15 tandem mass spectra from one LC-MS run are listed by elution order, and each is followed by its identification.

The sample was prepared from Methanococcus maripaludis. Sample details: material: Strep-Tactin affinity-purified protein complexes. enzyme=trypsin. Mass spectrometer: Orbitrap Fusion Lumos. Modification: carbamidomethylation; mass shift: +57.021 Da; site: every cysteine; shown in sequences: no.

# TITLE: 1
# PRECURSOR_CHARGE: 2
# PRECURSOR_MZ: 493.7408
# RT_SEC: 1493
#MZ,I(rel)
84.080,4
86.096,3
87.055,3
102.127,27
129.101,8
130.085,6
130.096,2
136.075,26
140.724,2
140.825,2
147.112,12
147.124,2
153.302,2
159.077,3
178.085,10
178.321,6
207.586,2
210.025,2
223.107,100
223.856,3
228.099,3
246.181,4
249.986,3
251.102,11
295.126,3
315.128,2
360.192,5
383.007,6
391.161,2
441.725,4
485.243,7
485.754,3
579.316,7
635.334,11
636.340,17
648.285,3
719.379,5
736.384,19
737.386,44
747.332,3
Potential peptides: {"SYTGSSGTVK": "high"}
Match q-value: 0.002; From protein: Methanogen extracellular protein (TIGR04279 family) (MMP0369, Q6M0A2); Residues: 368-377; Protein's organism: Methanococcus maripaludis; Neutral mass: 985.467 Da; Stretches of unproven order: S1-Y2, G4-T8
Explained peaks: 147.112 is y1 | 246.181 is y2 | 635.334 is y7 | 736.384 is y8 | 251.102 is b2 | 129.101 is y1-H2O | 130.085 is y1-NH3 | 391.161 is b4-H2O | 223.107 is a2 | 159.077 is int(TG) | 84.080 is imm. K-NH3 | 136.075 is imm. Y

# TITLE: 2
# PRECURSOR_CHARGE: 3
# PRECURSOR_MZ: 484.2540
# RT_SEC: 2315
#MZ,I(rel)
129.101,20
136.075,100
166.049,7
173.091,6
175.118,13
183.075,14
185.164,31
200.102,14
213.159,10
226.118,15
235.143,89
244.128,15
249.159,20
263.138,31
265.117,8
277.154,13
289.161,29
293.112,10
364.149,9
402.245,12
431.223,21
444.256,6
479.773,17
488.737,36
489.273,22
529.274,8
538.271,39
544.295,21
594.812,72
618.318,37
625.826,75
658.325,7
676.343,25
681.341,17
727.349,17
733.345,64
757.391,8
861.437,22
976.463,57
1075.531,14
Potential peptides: {"VYLVDKDESIGGR": "very high"}
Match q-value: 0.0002; From protein: H(2)/formate:CoB-CoM heterodisulfide,ferredoxin reductase subunit A (hdrA, Q6LWL2); Residues: 169-181; Protein's organism: Methanococcus maripaludis; Neutral mass: 1449.740 Da; Stretches of unproven order: none
Explained peaks: 175.118 is y1 | 289.161 is y3 | 402.245 is y4 | 489.273 is y5 | 618.318 is y6 | 733.345 is y7 | 861.437 is y8 | 431.223 is y8 2+ | 976.463 is y9 | 488.737 is y9 2+ | 1075.531 is y10 | 538.271 is y10 2+ | 594.812 is y11 2+ | 676.343 is y12 2+ | 263.138 is b2 | 235.143 is a2 | 185.164 is int(LV-CO) | 213.159 is int(LV) | 244.128 is int(DK) | 249.159 is int(YL-CO) | 277.154 is int(YL) | 136.075 is imm. Y

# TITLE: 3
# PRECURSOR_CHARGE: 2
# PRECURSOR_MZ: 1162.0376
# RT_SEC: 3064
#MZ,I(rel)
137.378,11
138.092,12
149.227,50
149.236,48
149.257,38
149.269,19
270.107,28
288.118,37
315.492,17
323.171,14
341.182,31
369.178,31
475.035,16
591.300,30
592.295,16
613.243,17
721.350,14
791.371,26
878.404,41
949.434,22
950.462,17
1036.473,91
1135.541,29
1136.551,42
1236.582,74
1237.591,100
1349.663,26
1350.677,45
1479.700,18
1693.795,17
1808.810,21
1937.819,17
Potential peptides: {"EGTVEDGSAQITVSASAESDEIK": "high"}
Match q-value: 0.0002; From protein: S-layer protein (TIGR01564 family) (HNP95_001209, A0A7J9PWD1); Residues: 80-102; Protein's organism: Methanococcus maripaludis; Neutral mass: 2322.061 Da; Stretches of unproven order: E1-T3, V4-Q10, A17-E18, S19-K23
Explained peaks: 591.300 is y5 | 791.371 is y7 | 878.404 is y8 | 949.434 is y9 | 1036.473 is y10 | 1135.541 is y11 | 1236.582 is y12 | 1349.663 is y13 | 288.118 is b3 | 270.107 is b3-H2O | 369.178 is b4-H2O | 613.243 is b6-H2O | 1237.591 is y12 iso1

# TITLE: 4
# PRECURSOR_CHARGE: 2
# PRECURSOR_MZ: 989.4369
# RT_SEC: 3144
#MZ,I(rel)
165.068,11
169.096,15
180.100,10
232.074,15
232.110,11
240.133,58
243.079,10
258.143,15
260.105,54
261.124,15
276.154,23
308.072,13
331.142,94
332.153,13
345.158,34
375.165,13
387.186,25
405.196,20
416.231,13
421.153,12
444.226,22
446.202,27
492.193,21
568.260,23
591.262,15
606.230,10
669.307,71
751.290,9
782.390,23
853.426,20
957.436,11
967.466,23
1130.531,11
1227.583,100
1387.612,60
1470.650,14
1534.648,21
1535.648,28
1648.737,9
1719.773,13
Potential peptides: {"VCALM[+15.9949]CPYNAITYEEK": "very high"}
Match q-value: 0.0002; From protein: H(2)/formate:CoB-CoM heterodisulfide,ferredoxin reductase subunit A (hdrA, Q6LWL2); Residues: 589-604; Protein's organism: Methanococcus maripaludis; Neutral mass: 1976.859 Da; Stretches of unproven order: V1-C2, E15-K16
Explained peaks: 276.154 is y2 | 405.196 is y3 | 568.260 is y4 | 669.307 is y5 | 782.390 is y6 | 853.426 is y7 | 967.466 is y8 | 1130.531 is y9 | 1227.583 is y10 | 1387.612 is y11 | 1534.648 is y12 | 260.105 is b2 | 331.142 is b3 | 444.226 is b4 | 591.262 is b5 | 751.290 is b6 | 258.143 is y2-H2O | 387.186 is y3-H2O | 1470.650 is y12-CH4SO | 232.110 is a2 | 416.231 is a4 | 957.436 is parent-CH4SO 2+ | 232.074 is int(CA) | 261.124 is int(LM[+15.9949]) | 308.072 is int(M[+15.9949]C) | 345.158 is int(CAL) | 375.165 is int(PYN) | 421.153 is int(LM[+15.9949]C) | 446.202 is int(PYNA) | 492.193 is int(CALM[+15.9949]) | 1535.648 is y12 iso1

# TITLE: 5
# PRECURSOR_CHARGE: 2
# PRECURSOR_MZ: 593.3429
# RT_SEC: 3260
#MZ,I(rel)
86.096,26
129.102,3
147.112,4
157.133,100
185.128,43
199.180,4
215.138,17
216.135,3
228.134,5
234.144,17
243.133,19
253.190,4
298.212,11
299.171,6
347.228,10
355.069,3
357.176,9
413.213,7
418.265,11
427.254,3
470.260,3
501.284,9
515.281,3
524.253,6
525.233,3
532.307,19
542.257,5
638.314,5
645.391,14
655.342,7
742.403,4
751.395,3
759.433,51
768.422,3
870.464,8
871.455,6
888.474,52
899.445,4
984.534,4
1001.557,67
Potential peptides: {"AILENLNALSK": "very high"}
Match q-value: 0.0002; Neutral mass: 1184.671 Da; Stretches of unproven order: A1-I2
Explained peaks: 147.112 is y1 | 234.144 is y2 | 347.228 is y3 | 418.265 is y4 | 532.307 is y5 | 645.391 is y6 | 759.433 is y7 | 888.474 is y8 | 1001.557 is y9 | 501.284 is y9 2+ | 185.128 is b2 | 298.212 is b3 | 427.254 is b4 | 768.422 is b7 | 129.102 is y1-H2O | 216.135 is y2-H2O | 515.281 is y5-NH3 | 742.403 is y7-NH3 | 870.464 is y8-H2O | 871.455 is y8-NH3 | 984.534 is y9-NH3 | 751.395 is b7-NH3 | 157.133 is a2 | 215.138 is int(LE-CO) | 228.134 is int(NL) | 243.133 is int(LE) | 299.171 is int(LNA) | 357.176 is int(LEN) | 413.213 is int(NLNA) | 470.260 is int(ILEN) | 86.096 is imm. L/I

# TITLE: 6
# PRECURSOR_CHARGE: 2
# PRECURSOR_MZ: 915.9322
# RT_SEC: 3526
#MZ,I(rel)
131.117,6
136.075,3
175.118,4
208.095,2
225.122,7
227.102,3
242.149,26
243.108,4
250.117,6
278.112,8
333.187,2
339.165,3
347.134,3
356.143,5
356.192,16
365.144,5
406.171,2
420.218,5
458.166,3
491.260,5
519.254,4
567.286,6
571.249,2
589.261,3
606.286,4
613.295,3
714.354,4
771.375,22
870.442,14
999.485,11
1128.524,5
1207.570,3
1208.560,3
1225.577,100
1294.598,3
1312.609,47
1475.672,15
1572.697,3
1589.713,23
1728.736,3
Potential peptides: {"LQNYSPEEVGFFSSAR": "very high"}
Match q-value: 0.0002; From protein: F420-dependent formate dehydrogenase 1 subunit alpha (fdhA1, Q6LXQ1); Residues: 88-103; Protein's organism: Methanococcus maripaludis; Neutral mass: 1829.850 Da; Stretches of unproven order: L1-Q2, S14-A15
Explained peaks: 175.118 is y1 | 333.187 is y3 | 420.218 is y4 | 567.286 is y5 | 714.354 is y6 | 771.375 is y7 | 870.442 is y8 | 999.485 is y9 | 1128.524 is y10 | 1225.577 is y11 | 613.295 is y11 2+ | 1312.609 is y12 | 1475.672 is y13 | 1589.713 is y14 | 242.149 is b2 | 356.192 is b3 | 519.254 is b4 | 606.286 is b5 | 1207.570 is y11-H2O | 1208.560 is y11-NH3 | 1294.598 is y12-H2O | 1572.697 is y14-NH3 | 225.122 is b2-NH3 | 339.165 is b3-NH3 | 589.261 is b5-NH3 | 491.260 is a4 | 227.102 is int(PE) | 243.108 is int(QN) | 250.117 is int(NY-CO) | 278.112 is int(NY) | 347.134 is int(NYS-H2O) | 356.143 is int(PEE) | 365.144 is int(NYS) | 406.171 is int(QNY) | 136.075 is imm. Y

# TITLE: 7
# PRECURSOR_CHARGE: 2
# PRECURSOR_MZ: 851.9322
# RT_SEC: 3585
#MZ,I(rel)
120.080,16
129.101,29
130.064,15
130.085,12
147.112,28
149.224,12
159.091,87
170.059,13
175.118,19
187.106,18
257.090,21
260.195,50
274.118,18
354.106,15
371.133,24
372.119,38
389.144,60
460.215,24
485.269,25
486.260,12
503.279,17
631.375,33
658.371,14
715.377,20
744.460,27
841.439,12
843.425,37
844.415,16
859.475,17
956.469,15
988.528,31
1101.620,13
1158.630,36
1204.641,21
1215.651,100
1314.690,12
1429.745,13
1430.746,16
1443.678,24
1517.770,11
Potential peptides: {"WSDVGGLEDIKQDLK": "very high"}
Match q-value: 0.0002; Neutral mass: 1701.850 Da; Stretches of unproven order: W1-S2, E8-D9, Q12-D13
Explained peaks: 147.112 is y1 | 260.195 is y2 | 503.279 is y4 | 631.375 is y5 | 744.460 is y6 | 988.528 is y8 | 1101.620 is y9 | 1158.630 is y10 | 1215.651 is y11 | 1429.745 is y13 | 715.377 is y13 2+ | 274.118 is b2 | 389.144 is b3 | 1443.678 is b13 | 129.101 is y1-H2O | 130.085 is y1-NH3 | 485.269 is y4-H2O | 371.133 is b3-H2O | 843.425 is parent-NH3 2+ | 159.091 is imm. W | 1430.746 is y13 iso1

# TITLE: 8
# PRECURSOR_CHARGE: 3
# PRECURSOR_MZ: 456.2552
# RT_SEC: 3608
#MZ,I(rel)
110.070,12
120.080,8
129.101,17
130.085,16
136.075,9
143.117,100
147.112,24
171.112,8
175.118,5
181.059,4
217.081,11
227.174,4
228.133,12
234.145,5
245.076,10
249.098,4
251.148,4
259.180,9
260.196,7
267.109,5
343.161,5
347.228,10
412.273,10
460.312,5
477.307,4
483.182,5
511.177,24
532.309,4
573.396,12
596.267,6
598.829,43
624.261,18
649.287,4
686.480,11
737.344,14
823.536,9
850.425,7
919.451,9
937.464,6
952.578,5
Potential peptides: {"GIDEEHILLSIK": "very high"}
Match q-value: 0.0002; Neutral mass: 1365.744 Da; Stretches of unproven order: G1-I2, D3-E4
Explained peaks: 147.112 is y1 | 260.196 is y2 | 347.228 is y3 | 460.312 is y4 | 573.396 is y5 | 686.480 is y6 | 823.536 is y7 | 412.273 is y7 2+ | 952.578 is y8 | 598.829 is y10 2+ | 171.112 is b2 | 129.101 is y1-H2O | 130.085 is y1-NH3 | 532.309 is y9-H2O 2+ | 143.117 is a2 | 217.081 is int(DE-CO) | 227.174 is int(IL) | 245.076 is int(DE) | 249.098 is int(EH-H2O) | 251.148 is int(HI) | 267.109 is int(EH) | 511.177 is int(DEEH) | 110.070 is imm. H

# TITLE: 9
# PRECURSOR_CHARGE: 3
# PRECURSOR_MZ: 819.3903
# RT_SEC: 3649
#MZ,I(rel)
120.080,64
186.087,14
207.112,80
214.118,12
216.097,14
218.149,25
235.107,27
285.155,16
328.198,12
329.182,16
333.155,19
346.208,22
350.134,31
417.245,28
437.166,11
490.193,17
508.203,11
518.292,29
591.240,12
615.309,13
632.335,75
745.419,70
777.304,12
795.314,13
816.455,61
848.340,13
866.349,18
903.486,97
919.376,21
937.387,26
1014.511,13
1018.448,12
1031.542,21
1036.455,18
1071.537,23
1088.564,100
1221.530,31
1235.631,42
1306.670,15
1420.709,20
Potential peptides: {"SFDSATGEAAVNAFGQSAINTAQAK": "very high"}
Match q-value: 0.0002; Neutral mass: 2455.149 Da; Stretches of unproven order: S1-F2, T6-E8, A24-K25
Explained peaks: 218.149 is y2 | 346.208 is y3 | 417.245 is y4 | 518.292 is y5 | 632.335 is y6 | 745.419 is y7 | 816.455 is y8 | 903.486 is y9 | 1031.542 is y10 | 1088.564 is y11 | 1235.631 is y12 | 1306.670 is y13 | 1420.709 is y14 | 235.107 is b2 | 350.134 is b3 | 437.166 is b4 | 508.203 is b5 | 795.314 is b8 | 866.349 is b9 | 937.387 is b10 | 1036.455 is b11 | 1221.530 is b13 | 328.198 is y3-H2O | 329.182 is y3-NH3 | 615.309 is y6-NH3 | 1014.511 is y10-NH3 | 1071.537 is y11-NH3 | 490.193 is b5-H2O | 591.240 is b6-H2O | 777.304 is b8-H2O | 848.340 is b9-H2O | 919.376 is b10-H2O | 1018.448 is b11-H2O | 207.112 is a2 | 186.087 is int(NA) | 214.118 is int(VN) | 216.097 is int(QS) | 285.155 is int(AVN) | 333.155 is int(NAF) | 120.080 is imm. F

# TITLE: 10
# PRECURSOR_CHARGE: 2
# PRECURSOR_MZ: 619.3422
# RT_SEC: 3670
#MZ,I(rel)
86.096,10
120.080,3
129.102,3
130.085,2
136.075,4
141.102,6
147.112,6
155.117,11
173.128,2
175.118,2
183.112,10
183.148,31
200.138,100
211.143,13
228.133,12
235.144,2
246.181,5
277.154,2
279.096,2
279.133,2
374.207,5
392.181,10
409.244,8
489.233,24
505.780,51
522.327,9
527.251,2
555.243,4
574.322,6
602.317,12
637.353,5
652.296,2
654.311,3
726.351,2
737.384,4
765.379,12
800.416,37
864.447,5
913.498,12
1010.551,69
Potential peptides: {"NIPIYDIYVK": "very high"}
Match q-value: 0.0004; Neutral mass: 1236.670 Da; Stretches of unproven order: N1-I2
Explained peaks: 147.112 is y1 | 246.181 is y2 | 409.244 is y3 | 522.327 is y4 | 637.353 is y5 | 800.416 is y6 | 913.498 is y7 | 1010.551 is y8 | 505.780 is y8 2+ | 228.133 is b2 | 129.102 is y1-H2O | 130.085 is y1-NH3 | 200.138 is a2 | 183.148 is int(IP-CO) | 211.143 is int(IP) | 277.154 is int(IY) | 279.096 is int(YD) | 374.207 is int(PIY) | 392.181 is int(IYD) | 489.233 is int(PIYD) | 555.243 is int(YDIY) | 602.317 is int(PIYDI) | 765.379 is int(PIYDIY) | 86.096 is imm. L/I | 136.075 is imm. Y

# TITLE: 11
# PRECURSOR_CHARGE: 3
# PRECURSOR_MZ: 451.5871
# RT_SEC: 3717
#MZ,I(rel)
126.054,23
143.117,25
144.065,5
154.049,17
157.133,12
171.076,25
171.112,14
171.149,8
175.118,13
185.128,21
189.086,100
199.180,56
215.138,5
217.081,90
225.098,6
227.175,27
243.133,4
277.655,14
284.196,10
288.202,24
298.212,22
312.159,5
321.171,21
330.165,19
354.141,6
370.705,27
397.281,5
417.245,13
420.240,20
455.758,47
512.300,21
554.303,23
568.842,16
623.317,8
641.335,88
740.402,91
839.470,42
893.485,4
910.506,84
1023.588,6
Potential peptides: {"SELIAVVSHELR": "very high"}
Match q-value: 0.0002; From protein: histidine kinase (MMP1303, Q6LXP6); Residues: 414-425; Protein's organism: Methanococcus maripaludis; Neutral mass: 1351.739 Da; Stretches of unproven order: S1-E2
Explained peaks: 175.118 is y1 | 288.202 is y2 | 417.245 is y3 | 554.303 is y4 | 277.655 is y4 2+ | 641.335 is y5 | 321.171 is y5 2+ | 740.402 is y6 | 370.705 is y6 2+ | 839.470 is y7 | 420.240 is y7 2+ | 910.506 is y8 | 455.758 is y8 2+ | 1023.588 is y9 | 512.300 is y9 2+ | 568.842 is y10 2+ | 217.081 is b2 | 330.165 is b3 | 893.485 is y8-NH3 | 189.086 is a2 | 143.117 is int(AV-CO) | 157.133 is int(IA-CO) | 171.112 is int(AV) | 185.128 is int(IA) | 199.180 is int(LI-CO) | 215.138 is int(EL-CO) | 225.098 is int(SH) | 227.175 is int(LI) | 243.133 is int(EL) | 284.196 is int(IAV) | 298.212 is int(LIA) | 354.141 is int(SHE) | 397.281 is int(LIAV)

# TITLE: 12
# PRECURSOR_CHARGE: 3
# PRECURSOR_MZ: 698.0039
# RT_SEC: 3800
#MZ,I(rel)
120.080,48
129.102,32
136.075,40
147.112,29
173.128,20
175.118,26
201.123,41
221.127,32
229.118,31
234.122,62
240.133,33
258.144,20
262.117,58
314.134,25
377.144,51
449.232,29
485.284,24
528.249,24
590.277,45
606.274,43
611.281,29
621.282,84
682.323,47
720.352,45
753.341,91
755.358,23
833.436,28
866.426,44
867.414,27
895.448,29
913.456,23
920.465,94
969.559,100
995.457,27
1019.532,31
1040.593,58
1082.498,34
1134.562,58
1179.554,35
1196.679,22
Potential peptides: {"LDIANVEGTPSEIFNDTEK": "high"}
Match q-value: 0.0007; Neutral mass: 2090.990 Da; Stretches of unproven order: L1-D2, I3-T9, N15-E18
Explained peaks: 147.112 is y1 | 606.274 is y5 | 753.341 is y6 | 866.426 is y7 | 995.457 is y8 | 1082.498 is y9 | 1179.554 is y10 | 590.277 is y10 2+ | 229.118 is b2 | 913.456 is b9 | 129.102 is y1-H2O | 258.144 is y2-H2O | 895.448 is b9-H2O | 201.123 is a2 | 314.134 is int(PSE) | 377.144 is int(FND) | 120.080 is imm. F

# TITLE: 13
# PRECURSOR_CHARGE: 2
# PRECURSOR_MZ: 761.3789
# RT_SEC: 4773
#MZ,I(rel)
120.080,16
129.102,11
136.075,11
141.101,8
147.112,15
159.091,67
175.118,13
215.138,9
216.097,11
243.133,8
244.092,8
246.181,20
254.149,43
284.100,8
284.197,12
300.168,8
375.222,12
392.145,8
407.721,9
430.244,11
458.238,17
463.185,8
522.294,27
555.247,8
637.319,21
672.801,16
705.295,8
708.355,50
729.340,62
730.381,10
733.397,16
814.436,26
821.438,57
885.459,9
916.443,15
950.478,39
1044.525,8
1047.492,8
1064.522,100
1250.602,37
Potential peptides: {"GTLWNELADFEVK": "very high"}
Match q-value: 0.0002; Neutral mass: 1520.743 Da; Stretches of unproven order: G1-L3
Explained peaks: 147.112 is y1 | 246.181 is y2 | 375.222 is y3 | 522.294 is y4 | 637.319 is y5 | 708.355 is y6 | 821.438 is y7 | 950.478 is y8 | 1064.522 is y9 | 1250.602 is y10 | 458.238 is b4 | 129.102 is y1-H2O | 1047.492 is y9-NH3 | 254.149 is b3-H2O | 430.244 is a4 | 215.138 is int(TL) | 216.097 is int(NE-CO) | 243.133 is int(EL) | 244.092 is int(NE) | 300.168 is int(LW) | 392.145 is int(DFE) | 120.080 is imm. F | 159.091 is imm. W

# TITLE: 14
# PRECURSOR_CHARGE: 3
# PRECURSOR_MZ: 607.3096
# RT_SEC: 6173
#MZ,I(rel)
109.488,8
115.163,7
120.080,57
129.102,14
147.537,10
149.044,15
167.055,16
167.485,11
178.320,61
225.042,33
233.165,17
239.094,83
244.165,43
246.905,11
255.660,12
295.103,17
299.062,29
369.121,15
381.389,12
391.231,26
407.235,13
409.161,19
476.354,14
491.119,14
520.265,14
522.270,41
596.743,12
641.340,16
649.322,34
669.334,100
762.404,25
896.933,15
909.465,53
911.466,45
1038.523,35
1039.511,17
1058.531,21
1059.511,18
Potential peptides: {"HGVIDFIEFLEEFPK": "very high"}
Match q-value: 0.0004; Neutral mass: 1818.907 Da; Stretches of unproven order: H1-I4, P14-K15
Explained peaks: 244.165 is y2 | 391.231 is y3 | 649.322 is y5 | 762.404 is y6 | 909.465 is y7 | 1038.523 is y8 | 407.235 is b4 | 522.270 is b5 | 669.334 is b6 | 911.466 is b8 | 1058.531 is b9 | 129.102 is y1-H2O | 641.340 is a6 | 120.080 is imm. F

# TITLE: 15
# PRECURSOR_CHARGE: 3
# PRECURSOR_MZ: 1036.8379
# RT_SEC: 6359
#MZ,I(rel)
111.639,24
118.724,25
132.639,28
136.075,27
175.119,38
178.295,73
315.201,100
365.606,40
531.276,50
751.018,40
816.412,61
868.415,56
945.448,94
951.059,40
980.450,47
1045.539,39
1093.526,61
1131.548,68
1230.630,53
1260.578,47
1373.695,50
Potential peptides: {"LSFSSSEEIISNVENVLESVEGEVSEPAK": "high"}
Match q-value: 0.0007; Neutral mass: 3107.492 Da; Stretches of unproven order: L1-I9, S11-V16, S19-V20, G22-V24, S25-E26, P27-K29
Explained peaks: 315.201 is y3 | 531.276 is y5 | 816.412 is y8 | 945.448 is y9 | 1131.548 is y11 | 1260.578 is y12 | 1373.695 is y13 | 980.450 is b9 | 1093.526 is b10